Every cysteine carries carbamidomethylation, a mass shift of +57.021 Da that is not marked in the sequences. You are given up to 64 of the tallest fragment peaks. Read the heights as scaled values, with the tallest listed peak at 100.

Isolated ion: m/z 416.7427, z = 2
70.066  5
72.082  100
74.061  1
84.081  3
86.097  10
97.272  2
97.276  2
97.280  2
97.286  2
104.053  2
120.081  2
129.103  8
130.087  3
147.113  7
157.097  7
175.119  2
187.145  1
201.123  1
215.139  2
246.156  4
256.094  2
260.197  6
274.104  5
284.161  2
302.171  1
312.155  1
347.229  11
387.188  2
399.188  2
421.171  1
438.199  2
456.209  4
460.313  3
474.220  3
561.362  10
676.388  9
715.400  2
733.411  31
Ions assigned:
- y1 +K, 147.113
- y2 +L, 260.197
- y3 +S, 347.229
- y4 +L, 460.313
- y5 +T, 561.362
- y6 +D, 676.388
- y7 +G, 733.411
- b2 +VG, 157.097
- y1-NH3, 130.087
- y7-H2O, 715.400
- a2, 129.103
- TL-CO internal, 187.145
- LS internal, 201.123
- TL internal, 215.139
- GDT-H2O internal, 256.094
- GDT internal, 274.104
- TLS-H2O internal, 284.161
- TLS internal, 302.171
- GDTL internal, 387.188
- imm. V, 72.082
- imm. T, 74.061
- imm. K-NH3, 84.081
- imm. L/I, 86.097
Candidate sequences:
1. VGDTLSLK	0.99
Molecular formula: C36H65N9O13; Mass error: +0.8 ppm; Explained intensity: 86%; Backbone bonds with an ion: 7 of 7; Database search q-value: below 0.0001

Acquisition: Experimental condition: organism: Treponema phagedenis; material: cell pellet. Enzymatic digestion was performed using trypsin. Spectra from Q Exactive.